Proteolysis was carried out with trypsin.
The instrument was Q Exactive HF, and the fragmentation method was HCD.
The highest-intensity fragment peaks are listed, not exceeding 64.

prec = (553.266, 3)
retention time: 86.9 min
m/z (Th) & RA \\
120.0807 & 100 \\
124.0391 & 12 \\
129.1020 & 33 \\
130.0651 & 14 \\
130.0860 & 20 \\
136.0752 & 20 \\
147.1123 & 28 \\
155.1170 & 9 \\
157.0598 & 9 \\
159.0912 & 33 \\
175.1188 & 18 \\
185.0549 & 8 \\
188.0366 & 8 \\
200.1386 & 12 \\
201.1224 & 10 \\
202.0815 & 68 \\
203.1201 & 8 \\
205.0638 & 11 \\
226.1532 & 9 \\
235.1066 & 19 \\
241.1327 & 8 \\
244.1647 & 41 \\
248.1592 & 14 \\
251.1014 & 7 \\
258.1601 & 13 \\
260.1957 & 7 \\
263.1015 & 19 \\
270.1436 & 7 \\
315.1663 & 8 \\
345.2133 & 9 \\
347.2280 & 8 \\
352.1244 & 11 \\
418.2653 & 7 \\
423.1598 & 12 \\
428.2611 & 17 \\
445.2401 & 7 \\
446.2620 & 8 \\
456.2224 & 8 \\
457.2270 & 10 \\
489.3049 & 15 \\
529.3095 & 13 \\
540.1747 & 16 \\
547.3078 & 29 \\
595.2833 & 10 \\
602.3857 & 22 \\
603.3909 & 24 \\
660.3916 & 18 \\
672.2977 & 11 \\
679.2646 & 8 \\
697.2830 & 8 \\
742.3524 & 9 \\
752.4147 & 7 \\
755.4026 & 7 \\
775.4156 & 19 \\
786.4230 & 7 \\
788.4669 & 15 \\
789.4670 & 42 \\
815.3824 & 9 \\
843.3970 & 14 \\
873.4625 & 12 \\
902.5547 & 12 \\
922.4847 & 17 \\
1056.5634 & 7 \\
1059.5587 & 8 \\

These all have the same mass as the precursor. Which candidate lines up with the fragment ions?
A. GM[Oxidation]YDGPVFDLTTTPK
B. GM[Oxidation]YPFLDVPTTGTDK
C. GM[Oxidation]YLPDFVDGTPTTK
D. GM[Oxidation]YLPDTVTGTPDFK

Best fit: A

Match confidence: confident, 99%
Matched peaks: 120.0807 = imm(F), 129.1020 = y1-H2O, 130.0860 = y1-NH3, 136.0752 = imm(Y), 147.1123 = y1, 205.0638 = b2, 226.1532 = y2-H2O, 244.1647 = y2, 345.2133 = y3, 446.2620 = y4, 540.1747 = b5, 547.3078 = y5, 660.3916 = y6, 672.2977 = b7-CH4SO, 775.4156 = y7, 922.4847 = y8
Probably co-isolated: SNIWLAAVTK [z=2] - 202.0815 = b2, 248.1592 = y2, 315.1663 = b3, 347.2280 = y3, 418.2653 = y4, 489.3049 = y5, 602.3857 = y6, 788.4669 = y7